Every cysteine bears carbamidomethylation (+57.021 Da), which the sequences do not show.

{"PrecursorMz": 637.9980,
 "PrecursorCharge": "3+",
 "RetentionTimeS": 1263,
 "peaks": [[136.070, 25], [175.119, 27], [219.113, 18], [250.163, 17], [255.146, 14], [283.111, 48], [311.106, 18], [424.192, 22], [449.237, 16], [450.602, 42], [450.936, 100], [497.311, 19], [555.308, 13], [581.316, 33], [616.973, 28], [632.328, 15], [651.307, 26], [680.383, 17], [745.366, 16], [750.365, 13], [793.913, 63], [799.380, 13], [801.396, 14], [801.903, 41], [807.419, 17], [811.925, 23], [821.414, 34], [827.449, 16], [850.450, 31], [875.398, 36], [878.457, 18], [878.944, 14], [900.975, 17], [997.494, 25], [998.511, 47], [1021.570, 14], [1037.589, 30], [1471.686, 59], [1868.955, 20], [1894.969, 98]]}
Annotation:
y_1+ +R 175.119
y_5+ 581.316
y_6+ +V 680.383
y_7+ +F 827.449
y_9+ +PI 1037.589
b_8+ 875.398
y_2-NH3+ 255.146
precursor-NH3+++ 632.328
Call: [+42.0106]-GSSSSDRRPIFVATHPR
Estimated probability: 0.90
Not ruled out: nothing close
Modifications: acetylation on the N-terminus
Formula: C81H130N28O26
Mass error: +0.6 ppm
Intensity explained: 16%
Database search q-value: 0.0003

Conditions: The sample derives from Sordaria macrospora. Sample details: strain: R19027 (wild type); genotype: wild type; genome: PRJNA391581; material: mycelium; time: 7 days; medium: BMM liquid medium; method: trypsin digestion, pH 8. Peptides were produced with trypsin as the protease.